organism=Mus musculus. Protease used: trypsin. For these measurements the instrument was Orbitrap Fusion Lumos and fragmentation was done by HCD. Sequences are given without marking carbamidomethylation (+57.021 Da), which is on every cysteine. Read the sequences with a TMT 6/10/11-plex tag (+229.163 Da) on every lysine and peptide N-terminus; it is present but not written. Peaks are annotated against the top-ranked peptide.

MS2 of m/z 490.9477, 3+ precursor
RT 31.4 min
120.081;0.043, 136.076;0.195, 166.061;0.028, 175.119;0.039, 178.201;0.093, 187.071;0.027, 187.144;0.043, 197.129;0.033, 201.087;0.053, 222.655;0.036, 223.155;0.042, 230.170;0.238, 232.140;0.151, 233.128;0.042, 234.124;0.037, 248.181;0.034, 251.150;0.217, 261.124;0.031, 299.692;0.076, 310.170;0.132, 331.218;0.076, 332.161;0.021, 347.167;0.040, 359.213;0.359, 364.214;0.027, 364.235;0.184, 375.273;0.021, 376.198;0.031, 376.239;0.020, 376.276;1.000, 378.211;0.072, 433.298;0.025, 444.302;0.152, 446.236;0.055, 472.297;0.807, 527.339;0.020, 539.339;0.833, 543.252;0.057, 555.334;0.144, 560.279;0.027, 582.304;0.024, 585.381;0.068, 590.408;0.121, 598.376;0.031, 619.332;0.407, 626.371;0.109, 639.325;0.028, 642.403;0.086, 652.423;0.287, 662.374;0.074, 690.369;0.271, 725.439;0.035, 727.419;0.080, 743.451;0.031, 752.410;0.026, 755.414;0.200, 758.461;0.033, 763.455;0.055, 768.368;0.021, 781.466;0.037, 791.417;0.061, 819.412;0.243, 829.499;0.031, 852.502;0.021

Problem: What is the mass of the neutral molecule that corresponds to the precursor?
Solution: 1469.821 Da [(m/z − 1.00728) × 3].

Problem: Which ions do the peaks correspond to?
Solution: 136.08 [imm Y], 201.09 [internal AE], 230.17 [tag ion], 331.22 [a1], 359.21 [b1], 376.28 [y1], 444.30 [a2], 472.30 [b2], 539.34 [y2], 555.33 [b3-CH4SO], 619.33 [b3], 626.37 [b4-CH4SO], 652.42 [y3], 662.37 [a4], 690.37 [b4], 755.41 [b5-CH4SO], 763.46 [y4-H2O], 781.47 [y4], 791.42 [a5], 819.41 [b5], 852.50 [y5]

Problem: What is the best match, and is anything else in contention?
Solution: EIM(ox)AEIYK - very strong, 99%